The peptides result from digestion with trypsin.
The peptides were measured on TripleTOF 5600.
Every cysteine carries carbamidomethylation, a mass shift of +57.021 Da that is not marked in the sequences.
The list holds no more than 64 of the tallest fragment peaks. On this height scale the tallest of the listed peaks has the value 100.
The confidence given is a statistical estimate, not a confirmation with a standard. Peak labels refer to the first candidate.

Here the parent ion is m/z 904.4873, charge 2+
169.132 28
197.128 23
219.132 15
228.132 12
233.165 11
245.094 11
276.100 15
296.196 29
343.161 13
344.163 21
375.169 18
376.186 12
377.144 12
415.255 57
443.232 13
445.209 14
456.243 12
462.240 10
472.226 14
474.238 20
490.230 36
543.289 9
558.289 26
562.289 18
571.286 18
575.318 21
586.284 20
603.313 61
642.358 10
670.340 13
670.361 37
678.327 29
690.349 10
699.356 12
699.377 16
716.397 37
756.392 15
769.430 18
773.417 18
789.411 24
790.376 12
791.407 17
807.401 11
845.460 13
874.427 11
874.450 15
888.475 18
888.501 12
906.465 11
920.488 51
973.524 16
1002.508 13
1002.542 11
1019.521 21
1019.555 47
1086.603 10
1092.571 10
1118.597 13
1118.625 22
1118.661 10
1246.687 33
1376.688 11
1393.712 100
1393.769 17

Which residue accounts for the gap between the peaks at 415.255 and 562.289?
A difference of 147.034 is observed; it matches methionine (M) with oxidation, residue mass 147.035.

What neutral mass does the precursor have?
Take the m/z, subtract 1.00728, multiply what remains by 2, and you get 1806.960 Da.

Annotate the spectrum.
{"219.132": "y2", "415.255": "y4", "562.289": "y5", "690.349": "y6", "789.411": "y7", "888.475": "y8", "1092.571": "y10", "376.186": "b3", "490.230": "b4", "603.313": "b5", "716.397": "b6", "773.417": "b7", "920.488": "b8", "1019.555": "b9", "1118.625": "b10", "1246.687": "b11", "1393.712": "b12", "586.284": "b5-NH3", "699.377": "b6-NH3", "756.392": "b7-NH3", "1376.688": "b12-NH3", "233.165": "a2", "575.318": "a5", "169.132": "int PV-CO", "197.128": "int PV", "228.132": "int NI", "245.094": "int M[Oxidation]P", "276.100": "int QM[Oxidation]", "296.196": "int PVV", "343.161": "int DNI", "344.163": "int M[Oxidation]PV", "375.169": "int VQM[Oxidation]", "377.144": "int FDN", "443.232": "int M[Oxidation]PVV", "456.243": "int DNIL", "474.238": "int VVQM[Oxidation]"}

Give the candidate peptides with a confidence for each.
- LFDNILGFVVQM[Oxidation]PVVT (confident, 99%)

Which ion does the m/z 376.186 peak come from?
m/z 376.186: b3, the first 3 residues (LFD), charge 1+.

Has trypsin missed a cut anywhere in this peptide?
The peptide contains none.

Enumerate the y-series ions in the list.
y2, y4, y5, y6, y7, y8 and y10.